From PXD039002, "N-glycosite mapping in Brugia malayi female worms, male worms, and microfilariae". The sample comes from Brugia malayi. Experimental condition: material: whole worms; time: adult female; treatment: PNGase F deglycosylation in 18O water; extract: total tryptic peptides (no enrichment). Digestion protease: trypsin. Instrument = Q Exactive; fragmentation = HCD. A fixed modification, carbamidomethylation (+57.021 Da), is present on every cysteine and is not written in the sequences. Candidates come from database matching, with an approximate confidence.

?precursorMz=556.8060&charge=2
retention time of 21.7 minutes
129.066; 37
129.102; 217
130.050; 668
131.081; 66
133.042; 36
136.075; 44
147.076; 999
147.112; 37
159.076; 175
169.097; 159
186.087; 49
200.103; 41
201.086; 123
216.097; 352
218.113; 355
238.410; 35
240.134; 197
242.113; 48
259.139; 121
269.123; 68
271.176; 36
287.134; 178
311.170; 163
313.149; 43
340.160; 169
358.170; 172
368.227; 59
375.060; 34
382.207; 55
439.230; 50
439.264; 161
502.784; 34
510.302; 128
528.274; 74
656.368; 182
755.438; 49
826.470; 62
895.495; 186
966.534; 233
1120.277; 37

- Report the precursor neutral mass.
  Applying (m/z − 1.00728) × 2 yields 1111.597 Da.

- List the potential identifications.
  1. TGGAAVKPAAAAQ, probability 0.99

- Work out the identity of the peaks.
  129.07 [y1-H2O]; 130.05 [y1-NH3]; 131.08 [a2]; 147.08 [y1]; 159.08 [b2]; 169.10 [internal PA]; 186.09 [internal GGA]; 200.10 [y2-H2O]; 201.09 [y2-NH3]; 216.10 [b3]; 218.11 [y2]; 240.13 [internal PAA]; 259.14 [a4]; 269.12 [b4-H2O]; 287.13 [b4]; 311.17 [internal PAAA]; 340.16 [b5-H2O]; 358.17 [b5]; 368.23 [internal KPAA]; 382.21 [internal PAAAA]; 439.23 [b6-H2O]; 528.27 [y6]; 656.37 [y7]; 755.44 [y8]; 826.47 [y9]; 895.50 [b11]; 966.53 [b12]